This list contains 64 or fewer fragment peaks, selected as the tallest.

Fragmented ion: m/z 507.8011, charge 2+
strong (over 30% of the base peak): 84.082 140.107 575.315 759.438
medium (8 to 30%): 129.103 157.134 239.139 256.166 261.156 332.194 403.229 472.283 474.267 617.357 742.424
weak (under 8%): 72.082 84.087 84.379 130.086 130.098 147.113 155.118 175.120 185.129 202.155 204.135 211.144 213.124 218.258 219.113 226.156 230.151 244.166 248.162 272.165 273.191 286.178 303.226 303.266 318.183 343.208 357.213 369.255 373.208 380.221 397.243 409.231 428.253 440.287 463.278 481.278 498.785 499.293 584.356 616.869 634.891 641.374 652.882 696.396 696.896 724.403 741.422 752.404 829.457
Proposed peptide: AK[+56.0262]K[+56.0262]TAAAGGK - 90%
Elemental formula: C44H79N13O14
Monoisotopic mass: 1013.5869 Da
Error: +0.7 ppm
Explained intensity: 51%
Cleavages seen: 9 of 9
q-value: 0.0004
Species: Homo sapiens
Observed mass: 1013.588 Da
Assigned peaks:
147.113: y1
204.135: y2
261.156: y3
332.194: y4
403.229: y5
474.267: y6
575.315: y7
759.438: y8
380.221: y8++
472.283: y9++
256.166: b2
440.287: b3
129.103: y1-H2O
130.086: y1-NH3
741.422: y8-H2O
463.278: y9-H2O++
239.139: b2-NH3
499.293: parent-NH3++
286.178: internal K[+56.0262]T
357.213: internal K[+56.0262]TA
428.253: internal K[+56.0262]TAA
84.082: imm K-NH3

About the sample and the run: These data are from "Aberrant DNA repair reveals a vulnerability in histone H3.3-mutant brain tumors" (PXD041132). Taxonomy: Homo sapiens. Sample details: strain: U2OS; material: cells (histone gel bands from total extract). Protease used: trypsin. Setup: Q Exactive HF, HCD.